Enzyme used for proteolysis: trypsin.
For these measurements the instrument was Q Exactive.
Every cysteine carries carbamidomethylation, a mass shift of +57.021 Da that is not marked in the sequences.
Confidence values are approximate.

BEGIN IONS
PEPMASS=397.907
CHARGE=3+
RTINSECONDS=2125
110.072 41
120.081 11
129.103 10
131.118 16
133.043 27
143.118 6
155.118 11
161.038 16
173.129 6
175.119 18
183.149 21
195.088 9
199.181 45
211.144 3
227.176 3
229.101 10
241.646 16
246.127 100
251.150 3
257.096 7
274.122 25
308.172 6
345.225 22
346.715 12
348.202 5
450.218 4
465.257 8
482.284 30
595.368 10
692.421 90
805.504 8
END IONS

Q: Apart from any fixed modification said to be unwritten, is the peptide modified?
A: None to report.

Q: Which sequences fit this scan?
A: LLCIPIHGIR (confidence 99%)

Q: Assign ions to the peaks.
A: 175.119: y1, 345.225: y3, 482.284: y4, 241.646: y4 2+, 595.368: y5, 692.421: y6, 346.715: y6 2+, 805.504: y7, 227.176: b2, 465.257: y4-NH3, 199.181: a2, 183.149: internal-IP-CO, 195.088: internal-HG, 211.144: internal-IP, 246.127: internal-LC-CO, 251.150: internal-IH, 274.122: internal-LC, 308.172: internal-IHG, 348.202: internal-PIH, 110.072: imm. H, 133.043: imm. C(cam)

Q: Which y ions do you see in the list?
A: y1, y3, y4, y5, y6 and y7.